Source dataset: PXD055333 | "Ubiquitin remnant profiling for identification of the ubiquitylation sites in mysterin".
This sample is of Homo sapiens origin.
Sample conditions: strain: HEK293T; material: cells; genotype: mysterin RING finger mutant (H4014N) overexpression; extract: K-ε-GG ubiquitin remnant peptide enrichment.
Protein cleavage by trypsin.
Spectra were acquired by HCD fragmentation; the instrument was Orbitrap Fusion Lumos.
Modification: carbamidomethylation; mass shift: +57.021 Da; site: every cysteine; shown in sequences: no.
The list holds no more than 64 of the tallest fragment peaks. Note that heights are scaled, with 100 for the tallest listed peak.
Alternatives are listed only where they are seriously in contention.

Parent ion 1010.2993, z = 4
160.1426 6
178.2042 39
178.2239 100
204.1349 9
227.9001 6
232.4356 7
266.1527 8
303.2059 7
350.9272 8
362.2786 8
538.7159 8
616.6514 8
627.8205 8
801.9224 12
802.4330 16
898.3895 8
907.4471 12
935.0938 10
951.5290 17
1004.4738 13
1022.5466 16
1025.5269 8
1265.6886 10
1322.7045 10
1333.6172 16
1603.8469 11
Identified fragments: 204.1349 [y2 +GK]; 303.2059 [y3 +V]; 951.5290 [y9]; 1022.5466 [y10 +A]; 801.9224 [y15++]; 907.4471 [b10]; 1004.4738 [b11 +P]; 1322.7045 [b26-NH3++]; 266.1527 [int. PPA]
Rank 1: MASPPAPSPAPPAISPIIK[+114.0429]NAISLPQLNQAAYDSLVVGK (uncertain, 60%)